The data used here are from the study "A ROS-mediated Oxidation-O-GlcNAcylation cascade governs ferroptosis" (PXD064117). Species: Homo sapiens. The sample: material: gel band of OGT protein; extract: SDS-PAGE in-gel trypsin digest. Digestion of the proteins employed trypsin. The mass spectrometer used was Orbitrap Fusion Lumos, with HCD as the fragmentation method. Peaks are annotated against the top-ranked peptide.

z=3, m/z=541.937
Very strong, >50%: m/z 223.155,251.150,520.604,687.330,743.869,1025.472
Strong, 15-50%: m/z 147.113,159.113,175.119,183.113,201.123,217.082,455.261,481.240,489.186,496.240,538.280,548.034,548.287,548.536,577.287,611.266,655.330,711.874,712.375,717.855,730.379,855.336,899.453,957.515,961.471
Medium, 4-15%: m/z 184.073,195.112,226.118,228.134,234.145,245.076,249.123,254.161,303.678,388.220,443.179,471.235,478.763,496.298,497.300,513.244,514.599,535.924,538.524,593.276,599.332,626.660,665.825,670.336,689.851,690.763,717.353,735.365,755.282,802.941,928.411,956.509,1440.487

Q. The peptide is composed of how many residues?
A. Residues: 13.

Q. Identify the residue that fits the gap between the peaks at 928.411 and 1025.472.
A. Subtraction gives 97.061, which matches the residue mass of proline (P) (97.053).

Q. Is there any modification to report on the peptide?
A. Yes - oxidation on M11.

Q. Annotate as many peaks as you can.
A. 175.119 -> y1; 670.336 -> y5; 928.411 -> y7; 1025.472 -> y8; 513.244 -> y8++; 577.287 -> y9++; 687.330 -> y11++; 743.869 -> y12++; 251.150 -> b2; 471.235 -> b4; 599.332 -> b5; 961.471 -> y8-CH4SO; 481.240 -> y8-CH4SO++; 655.330 -> y11-CH4SO++; 711.874 -> y12-CH4SO++; 735.365 -> y12-NH3++; 223.155 -> a2; 520.604 -> parent-CH4SO+++; 712.375 -> y12-CH4SO++ iso1

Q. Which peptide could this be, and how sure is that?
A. HLGYKPEEYKM[Oxidation]GR, probability 99%

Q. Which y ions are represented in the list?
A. y1, y5, y7, y8, y9, y11 and y12.

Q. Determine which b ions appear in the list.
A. b2, b4 and b5.